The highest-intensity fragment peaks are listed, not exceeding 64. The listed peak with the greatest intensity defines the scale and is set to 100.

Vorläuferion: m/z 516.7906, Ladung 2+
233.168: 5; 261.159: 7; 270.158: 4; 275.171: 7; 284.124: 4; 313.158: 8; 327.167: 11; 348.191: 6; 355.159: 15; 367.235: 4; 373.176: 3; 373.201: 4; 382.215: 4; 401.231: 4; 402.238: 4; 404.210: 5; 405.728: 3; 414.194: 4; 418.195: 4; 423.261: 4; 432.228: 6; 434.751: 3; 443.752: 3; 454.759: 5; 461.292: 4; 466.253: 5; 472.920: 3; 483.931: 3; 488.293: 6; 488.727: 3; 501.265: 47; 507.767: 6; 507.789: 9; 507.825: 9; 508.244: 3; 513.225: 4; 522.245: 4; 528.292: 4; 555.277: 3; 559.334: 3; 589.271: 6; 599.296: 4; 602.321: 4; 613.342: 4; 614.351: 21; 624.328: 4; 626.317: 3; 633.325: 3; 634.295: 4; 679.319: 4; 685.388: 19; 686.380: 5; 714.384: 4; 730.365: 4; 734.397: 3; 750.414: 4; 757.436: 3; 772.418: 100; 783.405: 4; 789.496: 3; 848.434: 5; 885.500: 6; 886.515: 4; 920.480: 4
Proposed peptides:
* FLSALPEGAK	secure, 99%
PTMs: none | Theoretical neutral mass: 1031.5651 Da | Precursor mass error: +1.5 ppm | Share of listed intensity explained: 54% | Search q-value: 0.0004 | Taxon: Phocaeicola dorei | Order not fixed by the main ion series: G8-K10
Ion assignments:
233.168: 5 (a2); 261.159: 7 (b2); 270.158: 4 (none); 275.171: 7 (y3); 284.124: 4 (int. PEG); 313.158: 8 (none); 327.167: 11 (none); 348.191: 6 (b3); 355.159: 15 (int. PEGA); 367.235: 4 (none); 373.176: 3 (none); 373.201: 4 (none); 382.215: 4 (none); 401.231: 4 (none); 402.238: 4 (none); 404.210: 5 (y4); 405.728: 3 (none); 414.194: 4 (none); 418.195: 4 (none); 423.261: 4 (none); 432.228: 6 (none); 434.751: 3 (none); 443.752: 3 (none); 454.759: 5 (none); 461.292: 4 (none); 466.253: 5 (none); 472.920: 3 (none); 483.931: 3 (none); 488.293: 6 (none); 488.727: 3 (none); 501.265: 47 (y5); 507.767: 6 (none); 507.789: 9 (parent-H2O^2+); 507.825: 9 (none); 508.244: 3 (none); 513.225: 4 (none); 522.245: 4 (none); 528.292: 4 (none); 555.277: 3 (none); 559.334: 3 (none); 589.271: 6 (none); 599.296: 4 (none); 602.321: 4 (none); 613.342: 4 (none); 614.351: 21 (y6); 624.328: 4 (none); 626.317: 3 (none); 633.325: 3 (none); 634.295: 4 (none); 679.319: 4 (none); 685.388: 19 (y7); 686.380: 5 (none); 714.384: 4 (none); 730.365: 4 (none); 734.397: 3 (none); 750.414: 4 (none); 757.436: 3 (none); 772.418: 100 (y8); 783.405: 4 (none); 789.496: 3 (none); 848.434: 5 (none); 885.500: 6 (y9); 886.515: 4 (none); 920.480: 4 (none)

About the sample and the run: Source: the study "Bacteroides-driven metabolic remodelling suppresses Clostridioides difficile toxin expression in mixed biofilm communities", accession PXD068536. Sampled organism(s): Phocaeicola dorei CL02T00C15. Experimental condition: strain: CL02T00C15; medium: SAB+ broth. Digestion was done with trypsin. Instrument | timsTOF Pro.